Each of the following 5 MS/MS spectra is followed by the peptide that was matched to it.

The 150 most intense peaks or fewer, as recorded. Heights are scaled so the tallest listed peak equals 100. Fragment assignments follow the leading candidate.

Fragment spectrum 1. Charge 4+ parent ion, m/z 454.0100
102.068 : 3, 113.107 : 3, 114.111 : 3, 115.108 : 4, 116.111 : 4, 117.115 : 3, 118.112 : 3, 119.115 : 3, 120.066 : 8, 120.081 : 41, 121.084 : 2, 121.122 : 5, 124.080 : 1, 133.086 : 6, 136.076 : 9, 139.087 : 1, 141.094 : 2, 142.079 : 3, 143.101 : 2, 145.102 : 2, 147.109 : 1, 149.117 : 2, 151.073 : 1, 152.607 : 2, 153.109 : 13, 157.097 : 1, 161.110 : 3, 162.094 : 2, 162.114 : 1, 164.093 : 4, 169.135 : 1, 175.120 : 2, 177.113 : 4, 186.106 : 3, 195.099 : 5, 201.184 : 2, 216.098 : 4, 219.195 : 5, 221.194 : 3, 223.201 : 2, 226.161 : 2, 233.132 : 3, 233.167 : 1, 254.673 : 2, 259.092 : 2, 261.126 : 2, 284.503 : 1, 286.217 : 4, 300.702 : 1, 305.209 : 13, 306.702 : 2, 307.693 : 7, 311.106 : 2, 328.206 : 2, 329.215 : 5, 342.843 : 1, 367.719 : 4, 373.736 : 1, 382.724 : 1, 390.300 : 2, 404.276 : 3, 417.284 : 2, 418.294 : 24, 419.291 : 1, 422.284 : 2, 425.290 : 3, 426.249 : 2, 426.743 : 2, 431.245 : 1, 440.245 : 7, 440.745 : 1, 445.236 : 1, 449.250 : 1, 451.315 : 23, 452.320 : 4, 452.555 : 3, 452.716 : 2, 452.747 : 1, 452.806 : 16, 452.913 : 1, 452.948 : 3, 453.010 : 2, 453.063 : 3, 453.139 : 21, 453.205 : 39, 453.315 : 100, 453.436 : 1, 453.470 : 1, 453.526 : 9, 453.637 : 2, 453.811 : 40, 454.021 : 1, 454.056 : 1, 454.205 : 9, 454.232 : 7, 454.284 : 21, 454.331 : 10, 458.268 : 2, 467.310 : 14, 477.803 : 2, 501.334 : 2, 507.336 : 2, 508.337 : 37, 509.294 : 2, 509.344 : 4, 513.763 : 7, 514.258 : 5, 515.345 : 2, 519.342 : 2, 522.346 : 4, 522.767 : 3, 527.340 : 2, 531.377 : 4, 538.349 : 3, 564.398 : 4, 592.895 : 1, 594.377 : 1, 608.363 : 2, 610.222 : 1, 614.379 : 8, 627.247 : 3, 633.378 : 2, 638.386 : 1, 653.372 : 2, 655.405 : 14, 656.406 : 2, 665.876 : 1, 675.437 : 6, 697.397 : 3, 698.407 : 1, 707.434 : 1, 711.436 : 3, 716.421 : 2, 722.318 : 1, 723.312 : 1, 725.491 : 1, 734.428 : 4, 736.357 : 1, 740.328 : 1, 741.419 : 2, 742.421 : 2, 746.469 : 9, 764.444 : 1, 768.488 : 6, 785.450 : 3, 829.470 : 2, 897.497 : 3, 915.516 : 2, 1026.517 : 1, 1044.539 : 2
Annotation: y1 +K(itraq8) = 451.315, y1 2+ = 226.161, y2 +G = 508.337, y2 2+ = 254.673, y3 +F = 655.405, y3 2+ = 328.206, y4 +L = 768.488, y5 +M(ox) = 915.516, y5 2+ = 458.268, b1 +(itraq8)-I = 418.294, b2 +T = 519.342, b3 +N = 633.378, b4 +T = 734.428, b5 +Y = 897.497, b6 +M(ox) = 1044.539, y3-NH3 = 638.386, b2-H2O = 501.334, b4-H2O = 716.421, b6-H2O = 1026.517, a1 = 390.300, p-H2O 4+ = 449.250, imm(Y) = 136.076, cleaved tag = 305.209, reporter = 113.107, reporter = 114.111, reporter = 115.108, reporter = 116.111, reporter = 117.115, reporter = 118.112, reporter = 119.115, reporter = 121.122, y1 M+1 = 452.320, y2 M+1 = 509.344, y3 M+1 = 656.406
Sequence: (itraq8)-ITNTYM(ox)LFGK(itraq8) selected as M+1
Confidence: 0.99

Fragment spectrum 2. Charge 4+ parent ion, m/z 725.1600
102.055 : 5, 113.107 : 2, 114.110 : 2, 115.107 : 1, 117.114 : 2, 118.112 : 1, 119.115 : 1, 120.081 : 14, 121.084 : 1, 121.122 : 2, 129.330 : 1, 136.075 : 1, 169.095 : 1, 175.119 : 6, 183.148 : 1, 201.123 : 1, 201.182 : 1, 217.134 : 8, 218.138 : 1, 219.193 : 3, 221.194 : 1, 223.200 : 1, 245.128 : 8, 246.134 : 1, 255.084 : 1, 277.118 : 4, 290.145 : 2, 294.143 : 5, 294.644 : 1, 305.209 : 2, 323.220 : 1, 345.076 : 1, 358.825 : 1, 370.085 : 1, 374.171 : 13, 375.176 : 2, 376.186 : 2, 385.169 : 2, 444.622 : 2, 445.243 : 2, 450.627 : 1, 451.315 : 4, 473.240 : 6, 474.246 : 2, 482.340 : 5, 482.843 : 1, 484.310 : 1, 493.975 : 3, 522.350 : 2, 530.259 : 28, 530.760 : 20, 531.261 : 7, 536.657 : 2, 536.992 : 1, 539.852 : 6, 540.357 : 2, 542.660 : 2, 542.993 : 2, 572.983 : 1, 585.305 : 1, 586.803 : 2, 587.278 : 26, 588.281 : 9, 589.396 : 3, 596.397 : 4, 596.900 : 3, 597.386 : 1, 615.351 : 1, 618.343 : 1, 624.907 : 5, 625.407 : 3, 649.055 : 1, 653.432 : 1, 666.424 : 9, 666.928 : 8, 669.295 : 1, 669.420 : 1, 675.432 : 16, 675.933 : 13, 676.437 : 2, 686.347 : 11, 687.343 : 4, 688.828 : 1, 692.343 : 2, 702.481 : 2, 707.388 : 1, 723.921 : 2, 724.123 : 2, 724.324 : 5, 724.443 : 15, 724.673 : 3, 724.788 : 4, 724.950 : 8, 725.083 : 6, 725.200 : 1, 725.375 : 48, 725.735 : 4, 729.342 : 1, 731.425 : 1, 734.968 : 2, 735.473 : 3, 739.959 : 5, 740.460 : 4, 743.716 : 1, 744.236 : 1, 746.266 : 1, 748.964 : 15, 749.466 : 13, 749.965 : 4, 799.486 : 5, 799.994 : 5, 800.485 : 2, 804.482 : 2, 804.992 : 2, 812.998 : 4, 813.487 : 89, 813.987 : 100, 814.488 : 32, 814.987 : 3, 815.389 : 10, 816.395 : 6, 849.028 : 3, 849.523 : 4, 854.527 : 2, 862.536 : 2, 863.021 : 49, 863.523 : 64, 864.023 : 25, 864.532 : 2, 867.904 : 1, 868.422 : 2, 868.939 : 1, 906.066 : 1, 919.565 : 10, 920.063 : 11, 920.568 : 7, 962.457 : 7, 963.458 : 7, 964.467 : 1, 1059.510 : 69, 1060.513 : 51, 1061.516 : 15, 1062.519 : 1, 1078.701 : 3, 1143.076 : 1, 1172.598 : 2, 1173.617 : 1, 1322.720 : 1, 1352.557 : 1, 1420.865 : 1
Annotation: y1 +R = 175.119, y2 +D = 290.145, y5 +PAE = 587.278, y5 2+ = 294.143, y6 +V = 686.347, y7 +E = 815.389, y8 +F = 962.457, y9 +P = 1059.510, y9 2+ = 530.259, y10 +I = 1172.598, y10 2+ = 586.803, b3 2+ +(itraq8)-K(itraq8)LI = 482.340, b4 +D = 1078.701, b4 2+ = 539.852, b5 2+ +L = 596.397, b6 2+ +G = 624.907, b7 2+ +T = 675.432, b8 2+ +F = 748.964, b9 2+ +E = 813.487, b10 2+ +V = 863.021, b11 2+ +I = 919.565, y12-NH3 2+ = 692.343, b7-H2O 2+ = 666.424, b8-H2O 2+ = 739.959, b9-H2O 2+ = 804.482, internal PA = 169.095, internal PF-CO = 217.134, internal PF = 245.128, internal FE = 277.118, internal PFE = 374.171, internal FEV = 376.186, internal PFEV = 473.240, imm(E) = 102.055, reporter = 113.107, reporter = 114.110, reporter = 115.107, reporter = 117.114, reporter = 118.112, reporter = 119.115, reporter = 121.122, internal PF-CO M+1 = 218.138, internal PF M+1 = 246.134, y5 2+ M+1 = 294.644, internal PFE M+1 = 375.176, internal PFEV M+1 = 474.246, b3 2+ M+1 = 482.843, y9 2+ M+1 = 530.760, y9 2+ M+2 = 531.261, b4 2+ M+1 = 540.357, y5 M+1 = 588.281, b5 2+ M+1 = 596.900, b6 2+ M+1 = 625.407, b7-H2O 2+ M+1 = 666.928, b7 2+ M+1 = 675.933, b7 2+ M+2 = 676.437, b8-H2O 2+ M+1 = 740.460, b8 2+ M+1 = 749.466, b8 2+ M+2 = 749.965, b9 2+ M+1 = 813.987, b9 2+ M+2 = 814.488, b9 2+ M+3 = 814.987, y7 M+1 = 816.395, b10 2+ M+1 = 863.523, b10 2+ M+2 = 864.023, b10 2+ M+3 = 864.532, b11 2+ M+1 = 920.063, b11 2+ M+2 = 920.568, y8 M+1 = 963.458, y8 M+2 = 964.467, y9 M+1 = 1060.513, y9 M+2 = 1061.516, y9 M+3 = 1062.519
Sequence: (itraq8)-K(itraq8)LIDLGTFEVIPFEVPAEDR selected as M+1
Confidence: 0.99

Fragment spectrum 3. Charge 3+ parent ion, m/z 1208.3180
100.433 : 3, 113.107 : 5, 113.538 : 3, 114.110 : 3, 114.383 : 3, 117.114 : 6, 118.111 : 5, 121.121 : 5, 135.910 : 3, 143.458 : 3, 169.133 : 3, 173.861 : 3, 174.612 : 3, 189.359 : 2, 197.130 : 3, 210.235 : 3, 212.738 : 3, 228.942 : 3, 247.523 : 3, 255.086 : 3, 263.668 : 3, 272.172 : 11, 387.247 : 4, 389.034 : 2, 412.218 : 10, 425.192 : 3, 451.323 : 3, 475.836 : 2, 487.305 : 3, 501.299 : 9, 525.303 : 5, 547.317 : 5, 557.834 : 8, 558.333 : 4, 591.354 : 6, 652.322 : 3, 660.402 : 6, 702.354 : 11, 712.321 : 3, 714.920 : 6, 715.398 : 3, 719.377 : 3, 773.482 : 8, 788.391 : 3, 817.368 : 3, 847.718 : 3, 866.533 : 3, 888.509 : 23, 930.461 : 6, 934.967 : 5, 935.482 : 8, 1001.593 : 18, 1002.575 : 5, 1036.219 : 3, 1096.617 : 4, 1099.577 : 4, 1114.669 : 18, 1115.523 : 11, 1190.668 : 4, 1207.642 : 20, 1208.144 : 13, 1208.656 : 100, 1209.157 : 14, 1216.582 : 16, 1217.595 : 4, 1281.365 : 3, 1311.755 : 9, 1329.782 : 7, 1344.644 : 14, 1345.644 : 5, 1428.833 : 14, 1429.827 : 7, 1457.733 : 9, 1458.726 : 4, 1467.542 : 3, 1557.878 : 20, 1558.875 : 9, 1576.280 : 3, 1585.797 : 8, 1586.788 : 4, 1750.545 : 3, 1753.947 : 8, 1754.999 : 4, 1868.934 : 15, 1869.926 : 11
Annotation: y2 +PR = 272.172, y6 = 702.354, y7 +D = 817.368, y8 +I = 930.461, y10 +GQ = 1115.523, y11 +T = 1216.582, y12 +Q = 1344.644, y13 +I = 1457.733, y14 +Q = 1585.797, y17 +PSV = 1868.934, y17 2+ = 934.967, b2 +(itraq8)-NQ = 547.317, b3 +L = 660.402, b4 +L = 773.482, b5 +D = 888.509, b6 +I = 1001.593, b7 +L = 1114.669, b9 +SQ = 1329.782, b10 +V = 1428.833, b11 +E = 1557.878, b9-H2O = 1311.755, internal PV-CO = 169.133, internal PV = 197.130, internal PSVQ = 412.218, internal PSVQI = 525.303, reporter = 113.107, reporter = 114.110, reporter = 117.114, reporter = 118.111, reporter = 121.121, y11 M+1 = 1217.595, y12 M+1 = 1345.644, b10 M+1 = 1429.827, y13 M+1 = 1458.726, b11 M+1 = 1558.875, y14 M+1 = 1586.788, y17 M+1 = 1869.926
Sequence: (itraq8)-NQLLDILSQVEPVPSVQIQTGQIDSQTNPR selected as M+1
Confidence: 0.99

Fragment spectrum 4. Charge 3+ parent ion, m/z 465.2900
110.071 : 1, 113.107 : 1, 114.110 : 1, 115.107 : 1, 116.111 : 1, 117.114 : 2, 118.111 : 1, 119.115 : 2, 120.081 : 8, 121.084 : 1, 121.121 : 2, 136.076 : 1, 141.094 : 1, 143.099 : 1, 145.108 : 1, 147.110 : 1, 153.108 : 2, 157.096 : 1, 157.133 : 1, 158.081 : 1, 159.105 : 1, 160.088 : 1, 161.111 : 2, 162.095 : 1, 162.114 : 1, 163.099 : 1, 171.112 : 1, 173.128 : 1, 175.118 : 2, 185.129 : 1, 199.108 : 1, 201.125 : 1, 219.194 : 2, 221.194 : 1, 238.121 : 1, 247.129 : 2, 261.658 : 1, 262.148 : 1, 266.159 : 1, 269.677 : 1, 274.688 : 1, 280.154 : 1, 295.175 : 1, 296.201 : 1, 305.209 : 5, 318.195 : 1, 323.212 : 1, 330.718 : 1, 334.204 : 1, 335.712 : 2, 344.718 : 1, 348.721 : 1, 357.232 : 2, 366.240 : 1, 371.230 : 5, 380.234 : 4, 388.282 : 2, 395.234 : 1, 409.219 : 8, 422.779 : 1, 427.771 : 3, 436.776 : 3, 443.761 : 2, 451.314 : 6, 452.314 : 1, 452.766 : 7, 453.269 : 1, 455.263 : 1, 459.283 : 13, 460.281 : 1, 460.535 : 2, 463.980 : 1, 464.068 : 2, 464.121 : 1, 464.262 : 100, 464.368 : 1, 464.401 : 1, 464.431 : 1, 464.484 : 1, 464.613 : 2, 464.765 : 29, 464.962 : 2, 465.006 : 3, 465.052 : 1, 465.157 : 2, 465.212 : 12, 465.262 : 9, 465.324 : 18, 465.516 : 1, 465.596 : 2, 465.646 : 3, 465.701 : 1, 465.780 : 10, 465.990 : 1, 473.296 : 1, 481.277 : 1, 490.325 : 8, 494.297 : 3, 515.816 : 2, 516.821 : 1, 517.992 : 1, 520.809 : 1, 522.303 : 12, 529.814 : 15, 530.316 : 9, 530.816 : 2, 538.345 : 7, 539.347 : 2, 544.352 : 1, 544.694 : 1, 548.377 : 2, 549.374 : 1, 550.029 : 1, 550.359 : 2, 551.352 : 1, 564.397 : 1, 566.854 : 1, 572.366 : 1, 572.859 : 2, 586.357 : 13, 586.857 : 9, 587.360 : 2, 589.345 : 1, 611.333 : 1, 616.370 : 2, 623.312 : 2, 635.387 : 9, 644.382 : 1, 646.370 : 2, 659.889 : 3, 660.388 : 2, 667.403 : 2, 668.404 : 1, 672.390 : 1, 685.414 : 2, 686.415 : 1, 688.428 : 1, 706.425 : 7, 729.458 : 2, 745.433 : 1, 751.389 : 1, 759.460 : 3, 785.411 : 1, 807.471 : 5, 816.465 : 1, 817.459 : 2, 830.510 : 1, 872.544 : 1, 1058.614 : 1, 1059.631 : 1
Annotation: y1 +R = 175.118, y2 +S = 262.148, y3 +F = 409.219, y4 +I = 522.303, y4 2+ = 261.658, y5 +L = 635.387, y5 2+ = 318.195, y6 +A = 706.425, y7 +T = 807.471, y8 2+ +P = 452.766, y9 2+ +G = 481.277, b2 +K(itraq8)G = 490.325, b4 +PT = 688.428, b4 2+ = 344.718, b5 +A = 759.460, b5 2+ = 380.234, b6 +L = 872.544, b6 2+ = 436.776, b8 2+ +IF = 566.854, y7-H2O 2+ = 395.234, y8-H2O 2+ = 443.761, b2-NH3 = 473.296, b4-H2O 2+ = 335.712, b5-H2O 2+ = 371.230, b6-H2O 2+ = 427.771, p-H2O 3+ = 459.283, internal AL-CO = 157.133, internal PT-CO = 171.112, internal AL = 185.129, internal PT = 199.108, reporter = 113.107, reporter = 114.110, reporter = 115.107, reporter = 116.111, reporter = 117.114, reporter = 118.111, reporter = 119.115, reporter = 121.121, y8 2+ M+1 = 453.269
Sequence: K(itraq8)GPTALIFSR
Confidence: 0.95

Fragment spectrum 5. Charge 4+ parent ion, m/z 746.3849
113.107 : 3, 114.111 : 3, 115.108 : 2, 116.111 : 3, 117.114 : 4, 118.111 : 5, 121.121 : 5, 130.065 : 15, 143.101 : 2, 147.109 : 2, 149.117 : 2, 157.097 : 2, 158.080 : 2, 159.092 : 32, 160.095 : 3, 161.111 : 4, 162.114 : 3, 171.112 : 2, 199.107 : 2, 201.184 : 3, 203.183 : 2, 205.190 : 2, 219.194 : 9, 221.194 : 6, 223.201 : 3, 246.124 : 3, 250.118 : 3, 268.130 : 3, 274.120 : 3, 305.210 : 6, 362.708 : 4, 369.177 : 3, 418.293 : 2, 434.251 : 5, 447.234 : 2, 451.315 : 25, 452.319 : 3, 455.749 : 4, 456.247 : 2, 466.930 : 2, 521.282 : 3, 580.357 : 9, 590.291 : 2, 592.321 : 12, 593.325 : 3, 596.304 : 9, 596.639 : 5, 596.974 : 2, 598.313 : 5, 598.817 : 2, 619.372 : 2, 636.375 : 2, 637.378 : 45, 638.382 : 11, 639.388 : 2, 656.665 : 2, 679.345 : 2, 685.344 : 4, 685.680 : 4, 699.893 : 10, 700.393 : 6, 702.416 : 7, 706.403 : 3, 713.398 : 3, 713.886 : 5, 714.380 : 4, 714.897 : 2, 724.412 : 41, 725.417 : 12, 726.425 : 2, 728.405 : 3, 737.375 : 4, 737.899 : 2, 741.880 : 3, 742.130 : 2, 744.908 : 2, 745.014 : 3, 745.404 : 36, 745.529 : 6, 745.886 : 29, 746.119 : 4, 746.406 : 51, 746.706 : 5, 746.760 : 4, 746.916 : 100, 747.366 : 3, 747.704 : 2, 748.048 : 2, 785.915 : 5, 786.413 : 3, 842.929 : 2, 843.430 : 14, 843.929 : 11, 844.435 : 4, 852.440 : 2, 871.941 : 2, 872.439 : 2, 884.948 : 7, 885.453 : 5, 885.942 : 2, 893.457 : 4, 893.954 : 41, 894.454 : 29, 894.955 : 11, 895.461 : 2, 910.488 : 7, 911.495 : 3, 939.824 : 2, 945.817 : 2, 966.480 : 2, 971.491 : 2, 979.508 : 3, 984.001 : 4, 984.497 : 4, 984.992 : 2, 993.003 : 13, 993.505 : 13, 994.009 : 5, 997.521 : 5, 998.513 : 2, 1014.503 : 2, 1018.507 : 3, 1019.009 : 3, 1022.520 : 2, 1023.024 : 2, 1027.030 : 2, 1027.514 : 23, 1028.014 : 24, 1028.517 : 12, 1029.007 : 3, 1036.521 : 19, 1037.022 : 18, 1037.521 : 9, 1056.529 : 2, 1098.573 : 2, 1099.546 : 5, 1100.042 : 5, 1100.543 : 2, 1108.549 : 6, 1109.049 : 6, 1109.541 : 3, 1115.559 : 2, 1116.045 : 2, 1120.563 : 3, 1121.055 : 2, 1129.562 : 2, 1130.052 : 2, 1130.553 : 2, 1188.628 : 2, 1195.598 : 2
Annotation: y1 +K(itraq8) = 451.315, y2 +E = 580.357, y3 +G = 637.378, y4 +S = 724.412, y4 2+ = 362.708, y5 +W = 910.488, y5 2+ = 455.749, y6 +S = 997.521, y7 +T = 1098.573, y8 2+ +P = 598.313, y16 2+ = 1195.598, b1 +(itraq8)-E = 434.251, b2 +S = 521.282, b3 +A = 592.321, b5 +PY = 852.440, b6 +N = 966.480, b7 2+ +K(itraq8) = 699.893, b8 2+ +G = 728.405, b9 2+ +D = 785.915, b10 2+ +D = 843.430, b11 2+ +T = 893.954, b13 2+ +PT = 993.003, b14 2+ +S = 1036.521, b15 2+ +W = 1129.562, y3-H2O = 619.372, y4-H2O = 706.403, y5-NH3 = 893.457, y5-NH3 2+ = 447.234, y6-H2O = 979.508, y14-H2O 2+ = 1056.529, b11-H2O 2+ = 884.948, b13-H2O 2+ = 984.001, b14-H2O 2+ = 1027.514, b15-H2O 2+ = 1120.563, p-NH3 4+ = 741.880, internal TP-CO = 171.112, internal TP = 199.107, internal SW-CO = 246.124, internal SW = 274.120, imm(W) = 159.092, cleaved tag = 305.210, reporter = 113.107, reporter = 114.111, reporter = 115.108, reporter = 116.111, reporter = 117.114, reporter = 118.111, reporter = 121.121, imm(W) M+1 = 160.095, y1 M+1 = 452.319, y5 2+ M+1 = 456.247, b3 M+1 = 593.325, y8 2+ M+1 = 598.817, y3 M+1 = 638.382, y3 M+2 = 639.388, b7 2+ M+1 = 700.393, y4 M+1 = 725.417, y4 M+2 = 726.425, p-NH3 4+ M+1 = 742.130, b9 2+ M+1 = 786.413, b10 2+ M+1 = 843.929, b10 2+ M+2 = 844.435, b11-H2O 2+ M+1 = 885.453, b11 2+ M+1 = 894.454, b11 2+ M+2 = 894.955, b11 2+ M+3 = 895.461, y5 M+1 = 911.495, b13-H2O 2+ M+1 = 984.497, b13-H2O 2+ M+2 = 984.992, b13 2+ M+1 = 993.505, b13 2+ M+2 = 994.009, b14-H2O 2+ M+1 = 1028.014, b14-H2O 2+ M+2 = 1028.517, b14 2+ M+1 = 1037.022, b14 2+ M+2 = 1037.521, b15-H2O 2+ M+1 = 1121.055
Sequence: (itraq8)-ESAPYNK(itraq8)GDDTPTSWSGEK(itraq8) selected as M+1
Confidence: 0.99

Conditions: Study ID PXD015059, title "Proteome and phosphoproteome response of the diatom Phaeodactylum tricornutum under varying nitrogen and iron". organism=Phaeodactylum tricornutum. The digesting enzyme was trypsin. Instrument | LTQ Orbitrap Velos.